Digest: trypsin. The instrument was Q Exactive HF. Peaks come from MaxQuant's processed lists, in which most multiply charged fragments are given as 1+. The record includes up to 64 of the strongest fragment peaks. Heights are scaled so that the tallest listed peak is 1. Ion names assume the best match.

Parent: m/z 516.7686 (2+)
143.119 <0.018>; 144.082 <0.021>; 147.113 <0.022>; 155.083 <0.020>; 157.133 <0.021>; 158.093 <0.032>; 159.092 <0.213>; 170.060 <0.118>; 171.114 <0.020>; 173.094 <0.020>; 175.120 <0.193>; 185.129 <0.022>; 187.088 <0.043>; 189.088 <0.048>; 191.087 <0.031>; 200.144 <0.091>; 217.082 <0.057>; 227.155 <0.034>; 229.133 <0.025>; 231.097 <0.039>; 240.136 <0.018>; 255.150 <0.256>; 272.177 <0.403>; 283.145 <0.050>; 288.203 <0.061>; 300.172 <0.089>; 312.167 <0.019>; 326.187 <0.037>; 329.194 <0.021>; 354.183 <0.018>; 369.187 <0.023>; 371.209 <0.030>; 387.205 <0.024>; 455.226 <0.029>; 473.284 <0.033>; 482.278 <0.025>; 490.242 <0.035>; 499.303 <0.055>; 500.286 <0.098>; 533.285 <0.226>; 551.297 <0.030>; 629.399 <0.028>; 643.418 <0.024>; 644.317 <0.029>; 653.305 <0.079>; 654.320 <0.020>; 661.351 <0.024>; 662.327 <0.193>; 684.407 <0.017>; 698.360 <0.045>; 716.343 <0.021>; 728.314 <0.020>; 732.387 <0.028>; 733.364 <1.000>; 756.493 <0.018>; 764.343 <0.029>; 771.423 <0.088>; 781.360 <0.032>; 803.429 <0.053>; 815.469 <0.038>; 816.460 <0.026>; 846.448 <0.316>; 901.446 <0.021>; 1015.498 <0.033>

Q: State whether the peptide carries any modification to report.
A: The answer is no.

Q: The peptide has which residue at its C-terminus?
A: It is arginine (R).

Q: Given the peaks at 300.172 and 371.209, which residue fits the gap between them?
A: A difference of 71.037 is observed; it matches alanine (A), residue mass 71.037.

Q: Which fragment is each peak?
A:
175.120  y1 +R
329.194  y3 +GP
533.285  y5 +FG
662.327  y6 +E
733.364  y7 +A
846.448  y8 +L
300.172  b2 +WL
371.209  b3 +A
158.093  y1-17
312.167  y3-17
369.187  y4-17
644.317  y6-18
716.343  y7-17
155.083  int GP
157.133  int LA-28
185.129  int LA
159.092  W immonium

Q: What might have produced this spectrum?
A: WLAEFGGPR - 0.99

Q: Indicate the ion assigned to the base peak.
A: m/z 733.364 is assigned as y7, that is, the last 7 residues (AEFGGPR), charge 1+.